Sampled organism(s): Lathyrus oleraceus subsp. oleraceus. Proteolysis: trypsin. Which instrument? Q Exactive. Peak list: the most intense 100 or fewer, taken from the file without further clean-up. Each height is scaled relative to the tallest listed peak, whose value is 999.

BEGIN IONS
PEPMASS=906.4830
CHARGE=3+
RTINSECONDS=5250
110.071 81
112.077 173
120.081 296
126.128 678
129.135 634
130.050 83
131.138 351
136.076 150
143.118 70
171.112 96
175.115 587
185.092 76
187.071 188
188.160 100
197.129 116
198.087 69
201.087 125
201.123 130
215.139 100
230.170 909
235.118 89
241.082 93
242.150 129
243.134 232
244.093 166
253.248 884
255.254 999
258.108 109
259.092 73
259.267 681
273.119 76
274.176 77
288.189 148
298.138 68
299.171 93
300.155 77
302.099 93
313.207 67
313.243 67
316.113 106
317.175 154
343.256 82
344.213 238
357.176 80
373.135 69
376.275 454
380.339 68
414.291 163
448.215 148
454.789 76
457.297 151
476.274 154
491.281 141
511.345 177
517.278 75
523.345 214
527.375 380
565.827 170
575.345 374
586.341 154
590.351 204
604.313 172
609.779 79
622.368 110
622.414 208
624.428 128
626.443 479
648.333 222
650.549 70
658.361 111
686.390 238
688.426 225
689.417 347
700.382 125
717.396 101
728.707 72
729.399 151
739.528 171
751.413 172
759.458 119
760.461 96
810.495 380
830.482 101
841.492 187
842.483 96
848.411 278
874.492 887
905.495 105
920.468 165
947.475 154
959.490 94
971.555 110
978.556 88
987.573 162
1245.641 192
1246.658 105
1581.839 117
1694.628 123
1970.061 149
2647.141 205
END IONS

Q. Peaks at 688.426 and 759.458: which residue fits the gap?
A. Observed difference: 71.032. Matching residue: alanine (A). Residue mass: 71.037.

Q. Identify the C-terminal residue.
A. R, that is, arginine.

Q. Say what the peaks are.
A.
448.215 → y(4)
648.333 → y(6)
848.411 → y(8)
947.475 → y(9)
1245.641 → y(12)
476.274 → b(2)
575.345 → b(3)
688.426 → b(4)
759.458 → b(5)
874.492 → b(6)
987.573 → b(7)
273.119 → y(2)-NH3
511.345 → b(3)-CH4SO
624.428 → b(4)-CH4SO
810.495 → b(6)-CH4SO
230.170 → cleaved tag
126.128 → tag reporter
129.135 → tag reporter
131.138 → tag reporter
760.461 → b(5) isotope

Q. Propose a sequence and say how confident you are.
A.
1. (tmt)-M(ox)VVIADIQDELGIQVAESIGTDR, secure, 99%

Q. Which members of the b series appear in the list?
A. b2, b3, b4, b5, b6 and b7.

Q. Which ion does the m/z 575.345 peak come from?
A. That's b(3) at m/z 575.345, in other words the first 3 residues (MVV), charge 1+.